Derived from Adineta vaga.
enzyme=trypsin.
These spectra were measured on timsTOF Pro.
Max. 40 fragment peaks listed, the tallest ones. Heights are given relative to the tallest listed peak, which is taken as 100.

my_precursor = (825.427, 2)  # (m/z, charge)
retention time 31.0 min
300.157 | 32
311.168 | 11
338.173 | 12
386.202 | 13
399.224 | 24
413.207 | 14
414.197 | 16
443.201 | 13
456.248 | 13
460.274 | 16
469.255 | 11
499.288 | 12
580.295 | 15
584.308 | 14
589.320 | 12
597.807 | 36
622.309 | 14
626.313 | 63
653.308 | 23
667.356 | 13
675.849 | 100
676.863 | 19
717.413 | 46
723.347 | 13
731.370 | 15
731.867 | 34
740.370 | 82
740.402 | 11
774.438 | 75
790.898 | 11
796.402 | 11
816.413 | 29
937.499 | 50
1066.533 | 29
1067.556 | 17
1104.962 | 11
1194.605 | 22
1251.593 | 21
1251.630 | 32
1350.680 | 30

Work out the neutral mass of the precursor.
Neutral mass = 2 × (m/z − 1.00728) = 1648.839 Da.

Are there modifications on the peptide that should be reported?
None to report.

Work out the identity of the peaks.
[(460.274, "y4"), (589.320, "y5"), (717.413, "y6"), (774.438, "y7"), (937.499, "y8"), (469.255, "y8 2+"), (1066.533, "y9"), (1194.605, "y10"), (597.807, "y10 2+"), (1251.630, "y11"), (626.313, "y11 2+"), (1350.680, "y12"), (675.849, "y12 2+"), (740.370, "y13 2+"), (300.157, "b3"), (399.224, "b4"), (456.248, "b5"), (584.308, "b6"), (731.370, "y13-H2O 2+"), (731.867, "y13-NH3 2+"), (622.309, "b12-H2O 2+"), (816.413, "precursor-H2O 2+"), (386.202, "int GKEA"), (414.197, "int EVGQ")]

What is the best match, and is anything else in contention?
AVEVGQEYGKEALEK
ID confidence: very high
Alternative assignments: none in contention

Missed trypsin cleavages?
Count: 1. Location: after K10.

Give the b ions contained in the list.
b3, b4, b5 and b6.